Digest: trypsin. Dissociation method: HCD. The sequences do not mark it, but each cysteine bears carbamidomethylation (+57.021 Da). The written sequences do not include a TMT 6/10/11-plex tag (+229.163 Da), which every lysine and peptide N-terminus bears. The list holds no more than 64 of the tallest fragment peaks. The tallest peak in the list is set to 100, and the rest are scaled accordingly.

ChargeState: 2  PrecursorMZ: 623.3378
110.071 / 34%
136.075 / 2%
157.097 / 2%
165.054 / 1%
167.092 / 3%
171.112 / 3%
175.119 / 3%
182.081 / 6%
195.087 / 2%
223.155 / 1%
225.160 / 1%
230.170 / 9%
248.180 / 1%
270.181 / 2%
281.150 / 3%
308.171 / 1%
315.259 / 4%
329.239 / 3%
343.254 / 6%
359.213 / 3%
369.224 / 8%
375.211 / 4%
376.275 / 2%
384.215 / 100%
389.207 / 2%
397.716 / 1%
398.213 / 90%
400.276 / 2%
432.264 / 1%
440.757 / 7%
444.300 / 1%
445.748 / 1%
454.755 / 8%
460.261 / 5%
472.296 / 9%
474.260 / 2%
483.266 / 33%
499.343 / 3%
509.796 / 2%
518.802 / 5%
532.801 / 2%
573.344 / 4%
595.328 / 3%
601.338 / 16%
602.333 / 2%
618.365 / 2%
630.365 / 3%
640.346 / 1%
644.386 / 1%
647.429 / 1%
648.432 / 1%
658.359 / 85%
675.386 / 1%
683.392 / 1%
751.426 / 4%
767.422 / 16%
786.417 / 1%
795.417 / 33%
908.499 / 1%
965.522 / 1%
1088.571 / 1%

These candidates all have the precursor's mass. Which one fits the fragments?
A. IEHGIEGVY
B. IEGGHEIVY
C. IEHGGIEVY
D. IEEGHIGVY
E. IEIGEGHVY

The answer is IEEGHIGVY, option D. Count of matched b and y ions: 9 for A, 7 for B, 7 for C, 13 for D and 7 for E.

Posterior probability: 0.99
Fragment matches: 398.213 (b(5)++); 658.359 (b(4)); 110.071 (imm(H)); 483.266 (b(7)++); 795.417 (b(5)); 767.422 (a(5)); 601.338 (b(3)); 230.170 (intact tag); 472.296 (b(2)); 454.755 (b(6)++); 182.081 (y(1)); 343.254 (b(1)); 315.259 (a(1)); 573.344 (a(3)); 171.112 (int(IG)); 167.092 (int(GH-CO)); 281.150 (y(2)); 630.365 (a(4)); 270.181 (int(IGV)); 474.260 (b(7)-H2O++); 389.207 (b(5)-H2O++); 157.097 (int(GV)); 532.801 (b(8)++); 136.075 (imm(Y)); 195.087 (int(GH)); 308.171 (int(GHI)); 640.346 (b(4)-H2O); 445.748 (b(6)-H2O++); 965.522 (b(7)); 444.300 (a(2)); 908.499 (b(6))